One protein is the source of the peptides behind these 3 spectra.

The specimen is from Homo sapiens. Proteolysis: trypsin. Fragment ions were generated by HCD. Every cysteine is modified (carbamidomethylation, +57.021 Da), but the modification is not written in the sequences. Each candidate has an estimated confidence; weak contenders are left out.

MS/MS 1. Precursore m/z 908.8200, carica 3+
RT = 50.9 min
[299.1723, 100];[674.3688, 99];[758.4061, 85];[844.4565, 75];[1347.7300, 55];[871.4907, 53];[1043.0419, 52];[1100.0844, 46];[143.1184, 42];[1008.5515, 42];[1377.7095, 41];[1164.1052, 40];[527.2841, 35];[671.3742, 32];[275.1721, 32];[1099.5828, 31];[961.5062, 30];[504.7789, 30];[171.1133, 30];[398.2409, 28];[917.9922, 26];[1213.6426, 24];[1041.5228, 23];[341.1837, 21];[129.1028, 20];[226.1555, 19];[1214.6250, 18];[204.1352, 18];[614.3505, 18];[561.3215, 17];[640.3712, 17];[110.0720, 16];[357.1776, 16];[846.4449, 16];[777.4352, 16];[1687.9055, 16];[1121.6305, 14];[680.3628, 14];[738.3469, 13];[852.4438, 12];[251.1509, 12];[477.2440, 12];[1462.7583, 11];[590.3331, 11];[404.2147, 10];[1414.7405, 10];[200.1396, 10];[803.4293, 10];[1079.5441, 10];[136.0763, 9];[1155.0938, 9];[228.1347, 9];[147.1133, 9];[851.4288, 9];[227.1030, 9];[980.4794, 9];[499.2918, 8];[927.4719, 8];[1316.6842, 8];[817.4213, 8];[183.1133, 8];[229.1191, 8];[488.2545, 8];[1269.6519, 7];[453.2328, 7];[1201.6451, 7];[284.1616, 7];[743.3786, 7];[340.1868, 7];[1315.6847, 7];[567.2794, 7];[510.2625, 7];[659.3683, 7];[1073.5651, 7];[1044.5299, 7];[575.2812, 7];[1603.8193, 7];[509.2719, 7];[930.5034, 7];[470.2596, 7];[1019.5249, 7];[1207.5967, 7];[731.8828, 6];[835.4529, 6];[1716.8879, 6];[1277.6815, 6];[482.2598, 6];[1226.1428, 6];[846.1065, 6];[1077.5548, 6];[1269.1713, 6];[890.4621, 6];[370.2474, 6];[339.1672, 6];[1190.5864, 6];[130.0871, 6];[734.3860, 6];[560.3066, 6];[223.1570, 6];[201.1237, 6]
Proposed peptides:
1) GIQVEIYSFPKDPEIHLSGPLEAGK | confident
Ion assignments:
m/z 110.07: immonium H
m/z 129.10: y(1)-18
m/z 130.09: y(1)-17
m/z 136.08: immonium Y
m/z 143.12: a(2)
m/z 147.11: y(1)
m/z 171.11: b(2)
m/z 183.11: internal-LS-18
m/z 200.14: internal-QV-28
m/z 201.12: internal-LS
m/z 204.14: y(2)
m/z 223.16: internal-IH-28
m/z 226.16: internal-PK
m/z 227.10: internal-PE
m/z 228.13: internal-QV
m/z 229.12: internal-VE
m/z 251.15: internal-IH
m/z 275.17: y(3)
m/z 299.17: b(3)
m/z 339.17: internal-QVE-18
m/z 340.19: internal-PEI
m/z 341.18: internal-PKD
m/z 357.18: internal-QVE
m/z 370.25: a(4)
m/z 398.24: b(4)
m/z 404.21: y(4)
m/z 470.26: internal-IQVE
m/z 477.24: internal-PEIH
m/z 488.25: internal-FPKD
m/z 499.29: y(5)-18
m/z 504.78: y(10)^2
m/z 509.27: b(5)-18
m/z 510.26: b(5)-17
m/z 527.28: b(5)
m/z 561.32: y(11)^2
m/z 567.28: internal-PKDPE
m/z 590.33: internal-PEIHL
m/z 614.35: y(6)
m/z 640.37: b(6)
m/z 671.37: y(7)
m/z 674.37: y(13)^2
m/z 680.36: internal-PKDPEI
m/z 731.88: y(14)^2
m/z 758.41: y(8)
m/z 803.43: b(7)
m/z 835.45: y(16)-18^2
m/z 844.46: y(16)^2
m/z 871.49: y(9)
m/z 890.46: b(8)
m/z 917.99: y(17)^2
m/z 927.47: b(16)^2
m/z 961.51: y(18)^2
m/z 1008.55: y(10)
m/z 1019.52: b(9)-18
m/z 1043.04: y(19)^2
m/z 1099.58: y(20)^2
m/z 1100.08: y(20)^2 isotope
m/z 1121.63: y(11)
m/z 1155.09: y(21)-18^2
m/z 1164.11: y(21)^2
m/z 1213.64: y(22)^2
m/z 1347.73: y(13)
m/z 1377.71: b(12)
m/z 1462.76: y(14)
m/z 1603.82: b(14)
m/z 1687.91: y(16)
m/z 1716.89: b(15)

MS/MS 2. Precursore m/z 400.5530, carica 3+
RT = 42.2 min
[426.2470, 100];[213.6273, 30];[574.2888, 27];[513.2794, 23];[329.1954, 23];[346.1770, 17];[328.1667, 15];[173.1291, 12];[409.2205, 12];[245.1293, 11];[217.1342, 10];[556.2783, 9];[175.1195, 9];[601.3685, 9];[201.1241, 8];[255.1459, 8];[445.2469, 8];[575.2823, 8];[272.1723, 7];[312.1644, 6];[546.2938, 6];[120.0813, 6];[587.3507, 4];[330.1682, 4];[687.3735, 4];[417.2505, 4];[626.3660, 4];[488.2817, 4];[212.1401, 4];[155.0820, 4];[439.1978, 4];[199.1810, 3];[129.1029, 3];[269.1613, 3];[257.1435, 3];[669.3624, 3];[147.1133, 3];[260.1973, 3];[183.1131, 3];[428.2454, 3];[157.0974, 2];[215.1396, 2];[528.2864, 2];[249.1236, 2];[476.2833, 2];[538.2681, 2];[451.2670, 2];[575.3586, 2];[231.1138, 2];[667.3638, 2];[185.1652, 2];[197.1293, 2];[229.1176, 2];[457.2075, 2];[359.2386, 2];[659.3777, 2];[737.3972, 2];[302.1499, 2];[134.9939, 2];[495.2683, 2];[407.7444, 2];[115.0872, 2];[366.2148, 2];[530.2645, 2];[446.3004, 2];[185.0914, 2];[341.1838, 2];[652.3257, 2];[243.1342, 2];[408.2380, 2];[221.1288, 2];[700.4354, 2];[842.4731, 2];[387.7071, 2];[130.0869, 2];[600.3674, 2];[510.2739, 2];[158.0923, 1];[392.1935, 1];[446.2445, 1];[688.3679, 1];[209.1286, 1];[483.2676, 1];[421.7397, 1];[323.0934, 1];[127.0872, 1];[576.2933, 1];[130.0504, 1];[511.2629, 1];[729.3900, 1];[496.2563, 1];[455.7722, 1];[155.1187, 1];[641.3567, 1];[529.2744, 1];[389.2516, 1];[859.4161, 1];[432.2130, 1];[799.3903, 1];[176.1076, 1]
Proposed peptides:
1) PFTVEISPGPR | confident
Ion assignments:
m/z 120.08: immonium F
m/z 127.09: internal-PG-28
m/z 155.08: internal-PG
m/z 157.10: internal-SP-28
m/z 158.09: y(1)-17
m/z 173.13: internal-TV-28
m/z 175.12: y(1)
m/z 183.11: internal-TV-18
m/z 185.09: internal-SP
m/z 201.12: internal-TV
m/z 213.63: y(4)^2
m/z 215.14: internal-EI-28
m/z 217.13: a(2)
m/z 221.13: internal-FT-28
m/z 229.12: internal-VE
m/z 231.11: internal-FT-18
m/z 243.13: internal-EI
m/z 245.13: b(2)
m/z 249.12: internal-FT
m/z 255.15: y(2)-17
m/z 257.14: y(5)^2
m/z 272.17: y(2)
m/z 312.16: y(3)-17
m/z 328.17: b(3)-18
m/z 329.20: y(3)
m/z 330.17: internal-TVE
m/z 346.18: b(3)
m/z 408.24: y(4)-18
m/z 409.22: y(4)-17
m/z 417.25: a(4)
m/z 426.25: y(4)
m/z 445.25: b(4)
m/z 495.27: y(5)-18
m/z 496.26: y(5)-17
m/z 513.28: y(5)
m/z 546.29: a(5)
m/z 556.28: b(5)-18
m/z 574.29: b(5)
m/z 626.37: y(6)
m/z 659.38: a(6)
m/z 669.36: b(6)-18
m/z 687.37: b(6)
m/z 737.40: y(7)-18

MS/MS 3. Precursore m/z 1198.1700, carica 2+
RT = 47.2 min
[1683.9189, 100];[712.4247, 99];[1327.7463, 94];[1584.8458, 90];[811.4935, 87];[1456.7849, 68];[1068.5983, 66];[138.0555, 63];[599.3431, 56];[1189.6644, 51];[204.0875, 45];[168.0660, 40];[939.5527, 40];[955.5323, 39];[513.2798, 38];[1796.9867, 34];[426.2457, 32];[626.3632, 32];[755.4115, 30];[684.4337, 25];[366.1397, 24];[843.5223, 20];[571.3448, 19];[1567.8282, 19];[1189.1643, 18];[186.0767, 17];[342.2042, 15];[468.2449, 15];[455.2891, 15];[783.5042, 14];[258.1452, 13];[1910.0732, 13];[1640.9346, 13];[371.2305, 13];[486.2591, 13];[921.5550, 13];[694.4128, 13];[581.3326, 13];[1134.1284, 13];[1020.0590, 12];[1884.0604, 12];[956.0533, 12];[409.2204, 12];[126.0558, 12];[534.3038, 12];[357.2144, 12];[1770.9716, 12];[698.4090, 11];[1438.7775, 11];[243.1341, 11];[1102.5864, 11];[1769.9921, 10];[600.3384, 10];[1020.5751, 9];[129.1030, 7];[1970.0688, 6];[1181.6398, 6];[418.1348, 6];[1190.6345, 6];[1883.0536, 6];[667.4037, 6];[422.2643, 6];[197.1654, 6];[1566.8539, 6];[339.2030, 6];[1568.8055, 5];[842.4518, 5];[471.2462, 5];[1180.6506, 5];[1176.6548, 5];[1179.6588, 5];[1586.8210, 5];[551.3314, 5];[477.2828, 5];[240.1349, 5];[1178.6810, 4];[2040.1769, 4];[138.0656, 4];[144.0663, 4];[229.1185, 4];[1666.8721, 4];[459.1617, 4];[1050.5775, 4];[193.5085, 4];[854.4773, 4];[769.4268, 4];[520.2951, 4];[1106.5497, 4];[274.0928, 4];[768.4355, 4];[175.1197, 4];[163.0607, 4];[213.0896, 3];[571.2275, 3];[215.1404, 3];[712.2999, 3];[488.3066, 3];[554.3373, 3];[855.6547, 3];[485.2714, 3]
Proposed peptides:
1) KEVELIVQEKPFTVEISPGPR | confident
Ion assignments:
m/z 175.12: y(1)
m/z 215.14: internal-EL-28
m/z 229.12: internal-EV
m/z 240.13: b(2)-18
m/z 243.13: internal-EL
m/z 258.15: b(2)
m/z 339.20: b(3)-18
m/z 342.20: internal-VEL
m/z 357.21: b(3)
m/z 409.22: y(4)-17
m/z 426.25: y(4)
m/z 455.29: internal-VELI
m/z 468.24: b(4)-18
m/z 471.25: internal-EVEL
m/z 485.27: internal-VQEK
m/z 486.26: b(4)
m/z 513.28: y(5)
m/z 571.34: a(5)
m/z 581.33: b(5)-18
m/z 599.34: b(5)
m/z 626.36: y(6)
m/z 684.43: a(6)
m/z 694.41: b(6)-18
m/z 712.42: b(6)
m/z 755.41: y(7)
m/z 783.50: a(7)
m/z 811.49: b(7)
m/z 842.45: y(15)^2
m/z 854.48: y(8)
m/z 921.56: b(8)-18
m/z 939.55: b(8)
m/z 955.53: y(9)
m/z 1020.06: y(18)^2
m/z 1050.58: b(9)-18
m/z 1068.60: b(9)
m/z 1102.59: y(10)
m/z 1134.13: y(20)^2
m/z 1178.68: b(10)-18
m/z 1179.66: b(10)-17
m/z 1181.64: y(11)-18
m/z 1189.16: p-18^2
m/z 1189.66: p-17^2
m/z 1327.75: y(12)
m/z 1438.78: y(13)-18
m/z 1456.78: y(13)
m/z 1566.85: y(14)-18
m/z 1567.83: y(14)-17
m/z 1584.85: y(14)
m/z 1640.93: b(14)
m/z 1666.87: y(15)-17
m/z 1683.92: y(15)
m/z 1769.99: b(15)
m/z 1796.99: y(16)
m/z 1883.05: b(16)
m/z 1884.06: b(16) isotope
m/z 1910.07: y(17)
m/z 1970.07: b(17)

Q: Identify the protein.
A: Vascular cell adhesion protein 1 (VCAM1, P19320).

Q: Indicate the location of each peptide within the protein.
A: GIQVEIYSFPKDPEIHLSGPLEAGK (107-131), KEVELIVQEKPFTVEISPGPR (302-322), PFTVEISPGPR (312-322).

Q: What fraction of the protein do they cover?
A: 6% of the sequence (46 out of 739 residues).